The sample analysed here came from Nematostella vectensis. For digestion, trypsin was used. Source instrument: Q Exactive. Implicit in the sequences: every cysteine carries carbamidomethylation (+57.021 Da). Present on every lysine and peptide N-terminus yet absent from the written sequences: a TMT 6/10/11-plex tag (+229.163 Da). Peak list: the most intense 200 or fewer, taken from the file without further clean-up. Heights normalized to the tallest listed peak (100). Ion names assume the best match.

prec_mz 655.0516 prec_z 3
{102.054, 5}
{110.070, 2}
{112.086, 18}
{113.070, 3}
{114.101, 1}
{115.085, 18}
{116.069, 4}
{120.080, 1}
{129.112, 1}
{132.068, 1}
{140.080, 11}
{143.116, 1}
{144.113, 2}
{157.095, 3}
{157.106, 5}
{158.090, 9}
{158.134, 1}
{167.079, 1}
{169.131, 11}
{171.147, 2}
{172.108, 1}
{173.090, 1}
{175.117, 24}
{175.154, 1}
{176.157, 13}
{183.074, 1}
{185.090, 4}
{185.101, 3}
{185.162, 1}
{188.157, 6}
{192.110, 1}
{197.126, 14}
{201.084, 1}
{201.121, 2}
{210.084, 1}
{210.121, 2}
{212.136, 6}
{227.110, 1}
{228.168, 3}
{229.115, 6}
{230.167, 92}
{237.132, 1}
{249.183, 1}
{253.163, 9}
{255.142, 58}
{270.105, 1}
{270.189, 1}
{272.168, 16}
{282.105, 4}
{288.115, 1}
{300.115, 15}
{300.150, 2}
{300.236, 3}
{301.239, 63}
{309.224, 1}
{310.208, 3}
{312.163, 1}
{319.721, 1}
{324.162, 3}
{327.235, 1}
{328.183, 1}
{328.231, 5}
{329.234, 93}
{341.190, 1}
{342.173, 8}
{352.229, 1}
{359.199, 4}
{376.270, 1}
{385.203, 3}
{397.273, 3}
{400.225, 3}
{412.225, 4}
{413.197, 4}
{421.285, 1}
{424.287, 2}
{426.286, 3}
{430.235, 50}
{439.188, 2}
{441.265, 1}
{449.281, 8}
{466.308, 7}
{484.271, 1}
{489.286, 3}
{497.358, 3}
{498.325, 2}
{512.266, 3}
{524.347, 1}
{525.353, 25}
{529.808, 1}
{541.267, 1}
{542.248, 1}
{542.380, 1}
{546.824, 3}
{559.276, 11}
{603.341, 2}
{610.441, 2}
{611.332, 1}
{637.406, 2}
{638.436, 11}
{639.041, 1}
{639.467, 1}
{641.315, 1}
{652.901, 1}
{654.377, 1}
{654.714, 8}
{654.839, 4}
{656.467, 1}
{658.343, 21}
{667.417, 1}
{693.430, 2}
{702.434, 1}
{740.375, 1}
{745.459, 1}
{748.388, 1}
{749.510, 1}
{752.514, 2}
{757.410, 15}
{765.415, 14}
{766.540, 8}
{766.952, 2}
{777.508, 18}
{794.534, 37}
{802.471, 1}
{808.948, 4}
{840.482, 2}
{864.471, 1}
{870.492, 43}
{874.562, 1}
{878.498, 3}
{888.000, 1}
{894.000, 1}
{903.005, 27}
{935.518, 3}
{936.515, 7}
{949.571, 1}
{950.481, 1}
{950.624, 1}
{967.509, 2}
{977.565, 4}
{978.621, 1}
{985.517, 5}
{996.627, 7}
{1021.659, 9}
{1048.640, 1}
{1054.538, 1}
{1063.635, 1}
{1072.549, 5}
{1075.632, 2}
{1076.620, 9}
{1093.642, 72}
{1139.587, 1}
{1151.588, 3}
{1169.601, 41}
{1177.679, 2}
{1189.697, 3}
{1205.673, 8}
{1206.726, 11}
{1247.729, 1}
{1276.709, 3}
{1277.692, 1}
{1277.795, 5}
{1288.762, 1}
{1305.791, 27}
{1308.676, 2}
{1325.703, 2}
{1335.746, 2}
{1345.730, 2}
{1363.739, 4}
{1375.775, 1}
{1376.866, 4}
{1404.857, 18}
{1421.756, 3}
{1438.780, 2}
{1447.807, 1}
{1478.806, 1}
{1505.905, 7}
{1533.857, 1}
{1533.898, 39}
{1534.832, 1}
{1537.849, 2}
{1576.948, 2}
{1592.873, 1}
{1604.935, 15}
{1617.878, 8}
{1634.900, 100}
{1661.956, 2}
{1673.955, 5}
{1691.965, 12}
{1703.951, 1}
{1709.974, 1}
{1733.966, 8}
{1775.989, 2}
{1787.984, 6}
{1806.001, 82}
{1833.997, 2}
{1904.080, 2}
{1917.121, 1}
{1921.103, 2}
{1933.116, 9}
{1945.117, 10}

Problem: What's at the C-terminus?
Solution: Arginine, written R.

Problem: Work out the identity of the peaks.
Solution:
m/z 102.054: E immonium
m/z 112.086: R-NH3 immonium
m/z 129.112: R immonium
m/z 157.095: int(PS-CO)
m/z 157.106: y1-H2O
m/z 158.090: y1-NH3
m/z 167.079: int(PS-H2O)
m/z 169.131: int(PV-CO)
m/z 173.090: int(EA-CO)
m/z 175.117: y1
m/z 183.074: int(EA-H2O)
m/z 185.090: int(PS)
m/z 197.126: int(PV)
m/z 201.084: int(EA)
m/z 201.121: int(DL-CO)
m/z 229.115: int(DL)
m/z 230.167: cleaved tag
m/z 255.142: y2-NH3
m/z 270.105: int(EAS-H2O)
m/z 270.189: int(LR)
m/z 272.168: y2
m/z 282.105: int(PSD-H2O)
m/z 288.115: int(EAS)
m/z 300.115: int(PSD)
m/z 300.150: int(VEA)
m/z 301.239: a1
m/z 310.208: int(PVL)
m/z 328.183: int(DLV)
m/z 329.234: b1
m/z 341.190: y3-H2O
m/z 342.173: y3-NH3
m/z 359.199: y3
m/z 412.225: y4-H2O
m/z 413.197: int(PSDL)
m/z 426.286: b2
m/z 430.235: y4
m/z 441.265: int(LVVE)
m/z 466.308: int(PVLR)
m/z 497.358: a3
m/z 512.266: int(PSDLV)
m/z 525.353: b3
m/z 541.267: y5-H2O
m/z 542.248: y5-NH3
m/z 559.276: y5
m/z 610.441: a4
m/z 611.332: int(PSDLVV)
m/z 638.436: b4
m/z 641.315: y6-NH3
m/z 658.343: y6
m/z 757.410: y7
m/z 766.540: a5
m/z 777.508: b5-NH3
m/z 794.534: b5
m/z 808.948: y15-H2O(2+)
m/z 870.492: y8
m/z 874.562: b6-NH3
m/z 950.624: a7
m/z 967.509: y9-H2O
m/z 978.621: b7
m/z 985.517: y9
m/z 1054.538: y10-H2O
m/z 1072.549: y10
m/z 1075.632: b8-H2O
m/z 1076.620: b8-NH3
m/z 1093.642: b8
m/z 1151.588: y11-H2O
m/z 1169.601: y11
m/z 1189.697: b9-NH3
m/z 1206.726: b9
m/z 1277.795: a10
m/z 1288.762: b10-NH3
m/z 1305.791: b10
m/z 1308.676: y12-NH3
m/z 1325.703: y12
m/z 1376.866: a11
m/z 1404.857: b11
m/z 1421.756: y13-NH3
m/z 1438.780: y13
m/z 1505.905: a12
m/z 1533.898: b12
m/z 1537.849: y14
m/z 1576.948: a13
m/z 1604.935: b13
m/z 1617.878: y15-NH3
m/z 1634.900: y15
m/z 1673.955: b14-H2O
m/z 1691.965: b14

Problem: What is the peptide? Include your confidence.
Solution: VPVLRPSDLVVEASPR
Probability correct: 99%
Close rivals: none in contention

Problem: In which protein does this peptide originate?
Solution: Serine/threonine-protein phosphatase 2A 55 kDa regulatory subunit B (NEMVEDRAFT_v1g192352, A7SQ97), residues 152 to 167.